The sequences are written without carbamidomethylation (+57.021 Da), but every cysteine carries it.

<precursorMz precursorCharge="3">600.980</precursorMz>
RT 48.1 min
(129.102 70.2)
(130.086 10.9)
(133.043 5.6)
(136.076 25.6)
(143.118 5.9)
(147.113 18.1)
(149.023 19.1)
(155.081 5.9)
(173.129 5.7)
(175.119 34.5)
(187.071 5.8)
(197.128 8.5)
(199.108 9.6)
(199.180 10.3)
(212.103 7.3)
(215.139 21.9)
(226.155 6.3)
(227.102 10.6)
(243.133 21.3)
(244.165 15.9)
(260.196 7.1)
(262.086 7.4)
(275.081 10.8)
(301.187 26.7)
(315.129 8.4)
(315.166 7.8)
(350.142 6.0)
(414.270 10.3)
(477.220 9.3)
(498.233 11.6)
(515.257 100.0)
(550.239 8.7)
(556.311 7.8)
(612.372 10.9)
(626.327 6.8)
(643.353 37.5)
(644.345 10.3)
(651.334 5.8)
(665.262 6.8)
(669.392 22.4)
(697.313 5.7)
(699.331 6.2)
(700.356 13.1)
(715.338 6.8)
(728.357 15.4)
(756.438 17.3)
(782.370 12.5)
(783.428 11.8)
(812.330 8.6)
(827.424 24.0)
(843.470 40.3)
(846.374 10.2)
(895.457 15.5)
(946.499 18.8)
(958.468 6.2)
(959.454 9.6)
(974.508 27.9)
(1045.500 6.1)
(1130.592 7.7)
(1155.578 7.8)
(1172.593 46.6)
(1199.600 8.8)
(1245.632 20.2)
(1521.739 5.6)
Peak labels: 175.119 y1, 515.257 y4, 643.353 y5, 756.438 y6, 843.470 y7, 974.508 y8, 1130.592 y10, 1245.632 y11, 315.166 b3, 556.311 b5, 728.357 b7, 827.424 b8, 958.468 b9, 1045.500 b10, 498.233 y4-17, 626.327 y5-17, 315.129 internal GEQ
Peptide matches:
1) KGEQIN[+0.9840]GVMSIKPNER: 98%
Mods: deamidation on N6 | Formula: C75H129N23O26S | Monoisotopic mass: 1799.9200 Da | Intensity explained: 38% | Cleavages seen: 10 of 15 | From protein: type I protein arginine methyltransferase (PRMT1, Q4PLC2) | Taxon: Schistosoma mansoni | Neutral mass: 1799.918 Da | Order not fixed by the main ion series: K1-E3, Q4-I5, P13-E15

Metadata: Organism of origin: Schistosoma mansoni. Experimental condition: material: male head; time: adult, 45 days after mouse infection; sex: male. The digesting enzyme was trypsin.